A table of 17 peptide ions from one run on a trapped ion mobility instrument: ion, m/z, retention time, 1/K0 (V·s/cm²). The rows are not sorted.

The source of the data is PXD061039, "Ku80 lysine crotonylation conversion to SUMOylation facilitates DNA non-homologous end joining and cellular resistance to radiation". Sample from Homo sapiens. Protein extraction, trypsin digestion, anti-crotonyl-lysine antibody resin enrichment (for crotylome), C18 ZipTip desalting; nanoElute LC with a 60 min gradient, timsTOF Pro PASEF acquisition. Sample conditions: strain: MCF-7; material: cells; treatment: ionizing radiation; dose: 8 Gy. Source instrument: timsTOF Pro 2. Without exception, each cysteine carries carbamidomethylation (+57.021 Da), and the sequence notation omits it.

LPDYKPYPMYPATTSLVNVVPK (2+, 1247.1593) RT 63.4 min; 1/K0 = 1.352
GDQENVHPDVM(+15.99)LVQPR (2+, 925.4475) RT 23.5 min; 1/K0 = 1.143
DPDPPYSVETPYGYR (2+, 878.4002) RT 39.9 min; 1/K0 = 1.099
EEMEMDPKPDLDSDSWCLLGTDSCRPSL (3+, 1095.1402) RT 69.9 min; 1/K0 = 1.087
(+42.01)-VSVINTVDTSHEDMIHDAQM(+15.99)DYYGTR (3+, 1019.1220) RT 59.1 min; 1/K0 = 1.097
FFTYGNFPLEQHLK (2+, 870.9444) RT 52.9 min; 1/K0 = 1.148
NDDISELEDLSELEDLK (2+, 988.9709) RT 75.7 min; 1/K0 = 1.179
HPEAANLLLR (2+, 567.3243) RT 20.4 min; 1/K0 = 0.927
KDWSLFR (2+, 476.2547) RT 25.5 min; 1/K0 = 0.815
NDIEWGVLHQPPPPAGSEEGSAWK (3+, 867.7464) RT 48.3 min; 1/K0 = 0.980
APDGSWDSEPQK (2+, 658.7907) RT 9.9 min; 1/K0 = 0.953
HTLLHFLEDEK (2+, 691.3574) RT 30.2 min; 1/K0 = 1.018
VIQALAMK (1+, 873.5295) RT 20.1 min; 1/K0 = 1.113
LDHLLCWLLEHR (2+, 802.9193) RT 60.5 min; 1/K0 = 1.094
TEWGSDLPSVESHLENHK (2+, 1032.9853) RT 34.4 min; 1/K0 = 1.185
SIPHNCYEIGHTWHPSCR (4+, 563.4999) RT 15.8 min; 1/K0 = 0.876
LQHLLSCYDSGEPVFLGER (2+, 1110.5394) RT 49.9 min; 1/K0 = 1.248